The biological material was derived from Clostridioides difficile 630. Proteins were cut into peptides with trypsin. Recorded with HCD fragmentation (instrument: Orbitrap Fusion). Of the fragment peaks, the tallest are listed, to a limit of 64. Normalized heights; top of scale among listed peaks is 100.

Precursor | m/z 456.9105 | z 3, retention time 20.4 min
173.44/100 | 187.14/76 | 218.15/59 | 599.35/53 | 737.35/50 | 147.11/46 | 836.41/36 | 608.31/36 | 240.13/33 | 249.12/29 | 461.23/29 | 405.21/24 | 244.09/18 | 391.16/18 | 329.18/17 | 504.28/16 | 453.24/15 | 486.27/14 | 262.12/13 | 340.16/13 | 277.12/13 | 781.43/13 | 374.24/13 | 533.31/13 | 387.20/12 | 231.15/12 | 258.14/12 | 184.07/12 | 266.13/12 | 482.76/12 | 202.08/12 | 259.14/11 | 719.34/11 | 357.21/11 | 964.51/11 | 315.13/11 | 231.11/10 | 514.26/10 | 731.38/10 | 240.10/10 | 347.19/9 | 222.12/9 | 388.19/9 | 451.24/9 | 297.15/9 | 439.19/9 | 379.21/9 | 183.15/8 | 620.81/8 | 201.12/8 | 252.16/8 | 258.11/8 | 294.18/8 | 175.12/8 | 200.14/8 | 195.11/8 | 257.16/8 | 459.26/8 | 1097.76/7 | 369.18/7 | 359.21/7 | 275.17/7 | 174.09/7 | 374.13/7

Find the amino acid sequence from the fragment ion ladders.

At charge 3+, a precursor m/z of 456.9105 gives a neutral mass of 1367.710 Da.

Starting from water plus a proton (19.018), the y series reads from the C-terminus:
y1 147.11: +128.09 = K
y2 218.15: +71.04 = A
y3 347.19: +129.04 = E
y4 461.23: +114.04 = N
y5 608.31: +147.08 = F
y6 737.35: +129.04 = E
y7 836.41: +99.06 = V
y8 964.51: +128.10 = K
Going from the last y ion to the whole peptide (MH+): 404.21 = an open gap

b ions: N-terminus first, starting mass one proton (1.007):
b? 405.21: +404.20 = an open gap
b? 533.31: +128.10 = K

What the steps support is [404.20 Da]KVEFNEAK; they leave the rest open.

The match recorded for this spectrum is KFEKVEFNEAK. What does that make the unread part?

The gap of 404.20 is KFE, calculated 404.206.
Its calculated mass is 1367.709 Da, and the precursor gives 1367.710.

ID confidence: 0.99
Annotation:
  147.11 y1
  200.14 y2-18
  201.12 y2-17
  218.15 y2
  259.14 b2-17
  315.13 int NEA
  329.18 y3-18
  347.19 y3
  357.21 int EKV
  387.20 b3-18
  388.19 b3-17
  391.16 int EFN
  405.21 b3
  451.24 precursor-17^3
  461.23 y4
  482.76 y8^2
  504.28 int FEKV
  533.31 b4
  608.31 y5
  620.81 y10^2
  719.34 y6-18
  737.35 y6
  836.41 y7
  964.51 y8